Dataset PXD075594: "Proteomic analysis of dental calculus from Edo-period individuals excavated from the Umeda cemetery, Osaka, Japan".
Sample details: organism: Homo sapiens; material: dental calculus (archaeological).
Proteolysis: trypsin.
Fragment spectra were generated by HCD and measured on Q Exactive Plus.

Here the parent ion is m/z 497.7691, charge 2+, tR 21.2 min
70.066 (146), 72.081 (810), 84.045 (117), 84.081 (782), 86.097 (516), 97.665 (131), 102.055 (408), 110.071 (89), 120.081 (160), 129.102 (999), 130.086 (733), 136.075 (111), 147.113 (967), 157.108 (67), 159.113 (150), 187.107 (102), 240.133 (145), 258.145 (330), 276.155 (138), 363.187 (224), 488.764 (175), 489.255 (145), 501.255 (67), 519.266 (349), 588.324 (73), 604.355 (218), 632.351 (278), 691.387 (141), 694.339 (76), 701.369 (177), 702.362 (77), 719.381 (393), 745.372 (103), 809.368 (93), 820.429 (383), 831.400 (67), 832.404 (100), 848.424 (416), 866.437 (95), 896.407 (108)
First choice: RFNTLSEK, probability 99%
Modified residues: none | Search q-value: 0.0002 | Order not shown by the fragments: R1-T4
Fragment matches:
- y1-H2O, 129.10
- y1, 147.11
- imm. K-NH3, 84.08
- y1-NH3, 130.09
- imm. L/I, 86.10
- b7, 848.42
- imm. E, 102.06
- b6, 719.38
- a7, 820.43
- b4, 519.27
- y2-H2O, 258.15
- b5, 632.35
- y3, 363.19
- a5, 604.36
- b6-H2O, 701.37
- precursor-H2O^2+, 488.76
- imm. F, 120.08
- precursor-NH3^2+, 489.26
- a6, 691.39
- y2, 276.16
- imm. E-H2O, 84.05
- b6-NH3, 702.36
- b7-NH3, 831.40
- b4-H2O, 501.26